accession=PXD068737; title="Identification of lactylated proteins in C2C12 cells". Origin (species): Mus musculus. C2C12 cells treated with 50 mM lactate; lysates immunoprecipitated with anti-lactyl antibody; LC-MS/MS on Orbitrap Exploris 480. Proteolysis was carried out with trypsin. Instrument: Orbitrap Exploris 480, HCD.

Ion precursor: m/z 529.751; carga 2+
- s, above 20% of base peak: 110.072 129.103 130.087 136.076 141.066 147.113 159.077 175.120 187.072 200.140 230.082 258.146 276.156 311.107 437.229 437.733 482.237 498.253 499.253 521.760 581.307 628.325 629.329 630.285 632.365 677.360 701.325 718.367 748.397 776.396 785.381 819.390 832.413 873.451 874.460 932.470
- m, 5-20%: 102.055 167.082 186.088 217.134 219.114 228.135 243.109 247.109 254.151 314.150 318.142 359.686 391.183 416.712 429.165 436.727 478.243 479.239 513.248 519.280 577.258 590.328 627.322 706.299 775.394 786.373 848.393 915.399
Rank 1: YM(+15.99)ASTAVGSR
Reliability: 90%
Monoisotopic mass: 1057.4862 Da | Intensity explained: 16% | Bond coverage: 4 of 9 | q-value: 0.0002 | Source protein: Supervillin (Svil, Q8K4L3) | Measured neutral mass: 1057.487 Da
Peak identities: 136.076 is imm. Y, 175.120 is y1, 247.109 is b2-64, 311.107 is b2, 590.328 is y6, 677.360 is y7, 748.397 is y8